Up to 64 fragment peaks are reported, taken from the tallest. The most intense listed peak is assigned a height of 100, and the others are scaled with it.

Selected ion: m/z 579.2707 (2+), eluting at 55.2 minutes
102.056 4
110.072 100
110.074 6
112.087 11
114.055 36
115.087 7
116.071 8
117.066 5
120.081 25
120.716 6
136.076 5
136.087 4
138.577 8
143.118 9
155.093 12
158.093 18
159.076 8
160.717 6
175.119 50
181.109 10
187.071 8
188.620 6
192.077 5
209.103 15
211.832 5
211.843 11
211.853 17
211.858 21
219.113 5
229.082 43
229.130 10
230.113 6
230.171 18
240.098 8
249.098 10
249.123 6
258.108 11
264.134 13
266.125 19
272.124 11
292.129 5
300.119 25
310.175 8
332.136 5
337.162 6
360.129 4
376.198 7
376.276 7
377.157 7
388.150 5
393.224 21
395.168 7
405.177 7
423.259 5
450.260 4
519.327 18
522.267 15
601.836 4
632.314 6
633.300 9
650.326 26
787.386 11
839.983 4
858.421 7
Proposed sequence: (ac)-ADAAHQEFAR, 0.99
Mods: acetylation on the N-terminus
Precursor error: +0.6 ppm
Bond coverage: 8 of 9
Taxon: Drosophila melanogaster
Order not shown by the fragments: F8-A9
Annotated peaks:
- 110.072: immonium H
- 175.119: y1
- 229.082: b2
- 114.055: b1
- 650.326: y5
- 300.119: b3
- 120.081: immonium F
- 393.224: y3
- 266.125: int. HQ
- 158.093: y1-NH3
- 209.103: int. AH
- 522.267: y4
- 258.108: int. QE
- 787.386: y6
- 272.124: a3
- 112.087: immonium R-NH3
- 229.130: y2-NH3
- 181.109: int. AH-CO
- 633.300: y5-NH3
- 240.098: int. QE-H2O
- 159.076: int. DA-CO
- 187.071: int. DA
- 405.177: int. QEF
- 377.157: int. HQE-H2O
- 858.421: y7
- 376.198: y3-NH3
- 395.168: int. HQE
- 337.162: int. AHQ
- 230.113: int. QE-CO
- 632.314: y5-H2O
- 219.113: int. FA
- 102.056: immonium E

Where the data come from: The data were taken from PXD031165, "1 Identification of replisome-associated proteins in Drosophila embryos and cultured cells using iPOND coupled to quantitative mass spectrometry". The sample was sourced from Drosophila melanogaster. Cleavage enzyme: trypsin. Fragmented using HCD.